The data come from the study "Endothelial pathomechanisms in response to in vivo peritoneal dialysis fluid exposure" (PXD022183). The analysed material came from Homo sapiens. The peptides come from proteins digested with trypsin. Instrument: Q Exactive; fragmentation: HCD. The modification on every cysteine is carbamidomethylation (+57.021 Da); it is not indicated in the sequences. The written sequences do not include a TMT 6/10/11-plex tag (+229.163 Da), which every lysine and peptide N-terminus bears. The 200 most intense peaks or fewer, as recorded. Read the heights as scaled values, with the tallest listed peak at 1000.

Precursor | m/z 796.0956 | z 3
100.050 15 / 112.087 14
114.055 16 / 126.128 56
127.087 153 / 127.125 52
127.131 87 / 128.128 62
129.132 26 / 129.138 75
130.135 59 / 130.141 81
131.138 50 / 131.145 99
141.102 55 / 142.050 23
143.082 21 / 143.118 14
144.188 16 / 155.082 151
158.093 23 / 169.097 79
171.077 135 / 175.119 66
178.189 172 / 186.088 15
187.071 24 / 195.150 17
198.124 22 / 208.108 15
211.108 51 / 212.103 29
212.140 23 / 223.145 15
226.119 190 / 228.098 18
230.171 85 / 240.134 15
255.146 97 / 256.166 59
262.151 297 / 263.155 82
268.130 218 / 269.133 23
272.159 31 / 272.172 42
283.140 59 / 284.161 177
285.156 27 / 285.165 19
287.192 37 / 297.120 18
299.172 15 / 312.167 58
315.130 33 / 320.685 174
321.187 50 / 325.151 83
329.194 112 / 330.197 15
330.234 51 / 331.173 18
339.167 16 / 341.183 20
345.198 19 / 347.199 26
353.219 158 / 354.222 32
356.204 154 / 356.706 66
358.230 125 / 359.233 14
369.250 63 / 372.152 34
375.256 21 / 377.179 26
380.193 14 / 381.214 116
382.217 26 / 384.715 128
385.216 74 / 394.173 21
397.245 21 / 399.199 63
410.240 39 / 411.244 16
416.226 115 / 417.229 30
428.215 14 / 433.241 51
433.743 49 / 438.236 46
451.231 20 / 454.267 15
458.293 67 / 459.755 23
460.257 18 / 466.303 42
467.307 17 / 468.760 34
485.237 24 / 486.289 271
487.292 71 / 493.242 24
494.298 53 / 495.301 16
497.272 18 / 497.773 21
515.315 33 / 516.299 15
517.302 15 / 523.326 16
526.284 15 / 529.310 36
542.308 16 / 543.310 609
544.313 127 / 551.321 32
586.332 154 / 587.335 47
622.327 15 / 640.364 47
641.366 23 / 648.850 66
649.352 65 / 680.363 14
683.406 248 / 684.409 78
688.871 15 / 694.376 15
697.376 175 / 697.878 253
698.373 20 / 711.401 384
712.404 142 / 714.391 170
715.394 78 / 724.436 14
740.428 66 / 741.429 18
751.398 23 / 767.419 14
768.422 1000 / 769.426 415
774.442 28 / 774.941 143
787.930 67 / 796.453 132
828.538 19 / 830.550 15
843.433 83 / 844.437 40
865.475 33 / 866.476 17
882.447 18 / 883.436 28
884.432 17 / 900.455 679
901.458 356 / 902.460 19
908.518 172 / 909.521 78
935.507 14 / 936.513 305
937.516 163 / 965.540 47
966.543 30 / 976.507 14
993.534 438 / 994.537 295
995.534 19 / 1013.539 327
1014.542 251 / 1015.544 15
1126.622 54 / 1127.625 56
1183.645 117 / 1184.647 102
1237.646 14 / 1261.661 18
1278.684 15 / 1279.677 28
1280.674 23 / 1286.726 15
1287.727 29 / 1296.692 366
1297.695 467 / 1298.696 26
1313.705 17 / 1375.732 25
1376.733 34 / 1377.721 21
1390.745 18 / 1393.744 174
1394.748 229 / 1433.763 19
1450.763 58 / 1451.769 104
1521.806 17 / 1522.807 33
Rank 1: GAQGPAGPAGPP[Oxidation]GLIGEQGISGPR, probability 0.90
Intensity explained: 81%
Bond coverage: 23 of 23
Organism: Homo sapiens
Stretches of unproven order: none
Peak identities: [(768.422, "b7+"), (900.455, "y9+"), (543.310, "b4+"), (1297.695, "y13+ isotope"), (993.534, "b10+"), (769.426, "b7+ isotope"), (711.401, "b6+"), (1296.692, "y13+"), (901.458, "y9+ isotope"), (1013.539, "y10+"), (936.513, "b9+"), (994.537, "b10+ isotope"), (486.289, "b3+"), (697.878, "y14++ isotope"), (1014.542, "y10+ isotope"), (683.406, "a6+"), (1394.748, "y14+ isotope"), (268.130, "GPP[Oxidation] internal"), (226.119, "GPA internal"), (284.161, "P[Oxidation]GL internal"), (697.376, "y14++"), (1393.744, "y14+"), (908.518, "a9+"), (714.391, "y7+"), (937.516, "b9+ isotope"), (586.332, "y6+"), (127.087, "GP-CO internal"), (155.082, "GP internal"), (712.404, "b6+ isotope"), (171.077, "P[Oxidation]G internal"), (544.313, "b4+ isotope"), (358.230, "b2+"), (1183.645, "y12+"), (381.214, "PP[Oxidation]GL internal"), (416.226, "y4+"), (329.194, "y3+"), (1184.647, "y12+ isotope"), (131.145, "reporter"), (255.146, "y2-NH3+"), (127.131, "reporter"), (230.171, "intact tag"), (843.433, "y8+"), (325.151, "GPP[Oxidation]G internal"), (130.141, "reporter"), (169.097, "PA internal"), (715.394, "y7+ isotope"), (909.521, "a9+ isotope"), (684.409, "a6+ isotope"), (129.138, "reporter"), (487.292, "b3+ isotope"), (458.293, "a3+"), (175.119, "y1+"), (740.428, "a7+"), (648.850, "y13++"), (649.352, "y13++ isotope"), (399.199, "y4-NH3+"), (128.128, "reporter"), (283.140, "QGP internal"), (130.135, "reporter"), (312.167, "y3-NH3+"), (1450.763, "y15+"), (1127.625, "y11+ isotope"), (126.128, "reporter"), (141.102, "PA-CO internal"), (1126.622, "y11+"), (494.298, "PP[Oxidation]GLI internal"), (127.125, "reporter"), (211.108, "PP[Oxidation] internal"), (330.234, "a2+"), (131.138, "reporter"), (640.364, "b5+"), (587.335, "y6+ isotope"), (965.540, "a10+"), (272.172, "y2+"), (844.437, "y8+ isotope"), (287.192, "b1+"), (529.310, "y5+"), (1376.733, "y14-H2O+ isotope"), (372.152, "GEQG internal"), (515.315, "a4+"), (315.130, "GEQ internal"), (865.475, "b8+"), (551.321, "PP[Oxidation]GLIG internal"), (966.543, "a10+ isotope"), (417.229, "y4+ isotope"), (1279.677, "y13-NH3+"), (883.436, "y9-NH3+"), (285.156, "y6-NH3++"), (1298.696, "y13+ 2nd isotope"), (129.132, "reporter"), (382.217, "PP[Oxidation]GL internal isotope"), (1375.732, "y14-H2O+"), (493.242, "PAGPP[Oxidation]G internal"), (187.071, "GE internal"), (751.398, "b7-NH3+"), (269.133, "GPP[Oxidation] internal isotope"), (1280.674, "y13-NH3+ isotope"), (158.093, "y1-NH3+"), (641.366, "b5+ isotope"), (143.082, "P[Oxidation]G-CO internal"), (397.245, "P[Oxidation]GLI internal"), (451.231, "PAGPAG internal"), (285.165, "P[Oxidation]GL internal isotope"), (995.534, "b10+ 2nd isotope"), (902.460, "y9+ 2nd isotope"), (882.447, "y9-H2O+"), (741.429, "a7+ isotope"), (297.120, "GEQ-H2O internal"), (1521.806, "y16+"), (884.432, "y9-NH3+ isotope"), (866.476, "b8+ isotope"), (339.167, "AGPP[Oxidation] internal"), (495.301, "PP[Oxidation]GLI internal isotope"), (454.267, "P[Oxidation]GLIG internal"), (526.284, "b4-NH3+"), (1015.544, "y10+ 2nd isotope"), (186.088, "QG internal"), (299.172, "QGI internal"), (694.376, "b6-NH3+"), (330.197, "y3+ isotope"), (1278.684, "y13-H2O+"), (976.507, "b10-NH3+"), (359.233, "b2+ isotope"), (112.087, "imm(R-NH3)"), (428.215, "IGEQ internal")]